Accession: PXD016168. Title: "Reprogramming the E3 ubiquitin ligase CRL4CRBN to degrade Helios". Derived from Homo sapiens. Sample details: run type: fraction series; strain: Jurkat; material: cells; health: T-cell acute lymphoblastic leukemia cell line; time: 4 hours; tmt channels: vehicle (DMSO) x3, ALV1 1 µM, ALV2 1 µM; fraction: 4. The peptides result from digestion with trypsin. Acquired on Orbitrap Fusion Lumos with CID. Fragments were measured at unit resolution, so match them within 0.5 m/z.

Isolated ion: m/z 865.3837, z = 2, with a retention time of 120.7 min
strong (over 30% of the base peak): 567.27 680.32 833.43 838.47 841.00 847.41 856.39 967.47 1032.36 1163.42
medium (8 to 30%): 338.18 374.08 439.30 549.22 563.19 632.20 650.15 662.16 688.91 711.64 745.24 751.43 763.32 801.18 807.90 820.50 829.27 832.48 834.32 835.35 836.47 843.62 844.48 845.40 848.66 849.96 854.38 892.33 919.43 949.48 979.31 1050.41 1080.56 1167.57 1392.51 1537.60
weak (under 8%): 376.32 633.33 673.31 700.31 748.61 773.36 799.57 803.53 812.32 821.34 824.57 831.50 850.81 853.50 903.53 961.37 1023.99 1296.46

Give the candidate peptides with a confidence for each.
[+42.0106]-M[+15.9949]DEESLESALQTYR
ID confidence: high, 99%

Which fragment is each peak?
338.18	y2
439.30	y3
549.22	y4-H2O
563.19	b4
567.27	y4
632.20	b5-H2O
650.15	b5
680.32	y5
745.24	b6-H2O
751.43	y6
763.32	b6
820.50	y7-H2O
838.47	y7
856.39	precursor-H2O(2+)
892.33	b7
949.48	y8-H2O
961.37	b8-H2O
967.47	y8
979.31	b8
1032.36	b9-H2O
1050.41	b9
1080.56	y9
1163.42	b10
1167.57	y10
1392.51	b12
1537.60	b13-H2O

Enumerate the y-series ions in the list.
y2, y3, y4, y5, y6, y7, y8, y9 and y10.